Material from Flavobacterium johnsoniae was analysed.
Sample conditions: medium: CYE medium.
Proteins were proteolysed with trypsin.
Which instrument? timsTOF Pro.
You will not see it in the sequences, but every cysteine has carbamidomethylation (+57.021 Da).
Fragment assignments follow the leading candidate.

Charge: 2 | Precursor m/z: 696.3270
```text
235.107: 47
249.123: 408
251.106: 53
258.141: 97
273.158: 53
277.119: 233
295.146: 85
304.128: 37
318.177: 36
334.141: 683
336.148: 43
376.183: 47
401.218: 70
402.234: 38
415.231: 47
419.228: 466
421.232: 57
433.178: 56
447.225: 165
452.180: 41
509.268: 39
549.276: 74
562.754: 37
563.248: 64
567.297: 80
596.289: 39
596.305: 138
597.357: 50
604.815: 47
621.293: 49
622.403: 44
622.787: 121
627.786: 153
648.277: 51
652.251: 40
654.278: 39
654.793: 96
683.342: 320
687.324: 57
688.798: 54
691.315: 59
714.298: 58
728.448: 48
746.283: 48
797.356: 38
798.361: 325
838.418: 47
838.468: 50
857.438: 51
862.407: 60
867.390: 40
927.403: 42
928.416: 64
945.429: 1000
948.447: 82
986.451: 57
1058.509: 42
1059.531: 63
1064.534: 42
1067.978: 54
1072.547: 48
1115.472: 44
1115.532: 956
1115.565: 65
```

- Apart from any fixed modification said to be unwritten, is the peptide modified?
  No.

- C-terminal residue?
  K (lysine).

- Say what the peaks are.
  y4 at 509.268 | y5 +S at 596.305 | y6 +S at 683.342 | y7 +D at 798.361 | y8 +F at 945.429 | y9 +I at 1058.509 | y10 +G at 1115.532 | y11^2 +E at 622.787 | b2 +FE at 277.119 | b3 +G at 334.141 | b4 +I at 447.225 | y2-NH3 at 258.141 | y8-H2O at 927.403 | y8-NH3 at 928.416 | y10-H2O^2 at 549.276 | b6-H2O at 691.315 | a2 at 249.123 | a4 at 419.228 | precursor-H2O^2 at 687.324 | int(SF) at 235.107 | int(IFD) at 376.183

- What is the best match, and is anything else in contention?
  FEGIFDSSFSQK (prob. 99%)